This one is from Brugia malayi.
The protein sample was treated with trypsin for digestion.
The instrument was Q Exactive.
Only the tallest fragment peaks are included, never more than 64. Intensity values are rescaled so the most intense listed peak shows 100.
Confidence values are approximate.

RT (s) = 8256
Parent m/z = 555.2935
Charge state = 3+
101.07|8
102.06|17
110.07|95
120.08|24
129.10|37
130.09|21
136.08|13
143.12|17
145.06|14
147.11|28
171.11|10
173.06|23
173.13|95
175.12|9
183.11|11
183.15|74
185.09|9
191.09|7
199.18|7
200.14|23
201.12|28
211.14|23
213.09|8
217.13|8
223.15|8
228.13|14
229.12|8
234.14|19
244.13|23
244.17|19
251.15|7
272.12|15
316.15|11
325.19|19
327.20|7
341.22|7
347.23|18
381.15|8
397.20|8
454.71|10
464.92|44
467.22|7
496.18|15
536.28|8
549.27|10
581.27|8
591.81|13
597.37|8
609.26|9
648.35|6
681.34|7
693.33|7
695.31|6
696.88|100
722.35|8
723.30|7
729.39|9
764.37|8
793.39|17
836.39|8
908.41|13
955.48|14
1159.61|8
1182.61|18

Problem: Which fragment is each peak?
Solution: y1 = 147.11, y2 = 234.14, y3 = 347.23, y5 = 597.37, y8 = 955.48, y10 = 1182.61, y10(2+) = 591.81, y11(2+) = 648.35, y12(2+) = 696.88, y12(3+) = 464.92, b2 = 173.06, b3 = 272.12, y1-H2O = 129.10, y1-NH3 = 130.09, a2 = 145.06, a3 = 244.13, internal PIN = 325.19, internal INI = 341.22, internal NEH = 381.15, internal DNEH = 496.18, imm(E) = 102.06, imm(H) = 110.07

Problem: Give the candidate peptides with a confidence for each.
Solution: DGVPINIDNEHIISK
ID confidence: firm